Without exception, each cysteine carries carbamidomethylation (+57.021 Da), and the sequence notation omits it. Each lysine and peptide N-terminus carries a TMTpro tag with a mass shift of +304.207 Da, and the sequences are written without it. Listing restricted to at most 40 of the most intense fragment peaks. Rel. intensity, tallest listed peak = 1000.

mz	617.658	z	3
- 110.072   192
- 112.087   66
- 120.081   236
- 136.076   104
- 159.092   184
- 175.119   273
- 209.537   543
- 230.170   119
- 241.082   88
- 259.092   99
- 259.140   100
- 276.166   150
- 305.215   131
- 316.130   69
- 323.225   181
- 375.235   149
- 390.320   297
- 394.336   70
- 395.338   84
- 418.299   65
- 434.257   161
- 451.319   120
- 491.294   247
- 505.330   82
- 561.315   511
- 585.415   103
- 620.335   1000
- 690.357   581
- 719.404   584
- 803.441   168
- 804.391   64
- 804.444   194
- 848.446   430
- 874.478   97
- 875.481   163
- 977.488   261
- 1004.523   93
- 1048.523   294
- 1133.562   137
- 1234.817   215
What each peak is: 112.087 = R-NH3 immonium; 159.092 = W immonium; 175.119 = y1; 241.082 = int. EE-H2O; 259.092 = int. EE; 259.140 = y2-NH3; 276.166 = y2; 305.215 = intact tag; 316.130 = int. EW; 375.235 = y3; 491.294 = b1; 561.315 = y4; 620.335 = b2; 690.357 = y5; 719.404 = b3; 803.441 = y6; 848.446 = b4; 874.478 = y7; 977.488 = b5; 1048.523 = b6
Potential peptides:
* WEVEEAIEWVTR (confident, 99%)
PTMs: only the fixed ones
Calculated mass: 1849.9535 Da
Cleavages seen: 11 of 11
Protein: Mitochondrial enolase superfamily member 1 (ENOSF1, A0A9F2WHX0)
Residues: 255-266
Organism: Python bivittatus

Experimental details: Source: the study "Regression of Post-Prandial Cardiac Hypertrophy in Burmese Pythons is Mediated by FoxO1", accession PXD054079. Organism of origin: Python bivittatus. Sample details: material: heart ventricle tissue; mixed: pooled feeding timepoints (TMT multiplex). The proteins were cleaved with trypsin. The mass spectrometer used for acquisition was Q Exactive HF-X. These are deconvoluted peaks, so an ion of higher charge, the precursor included, can appear at its 1+ m/z.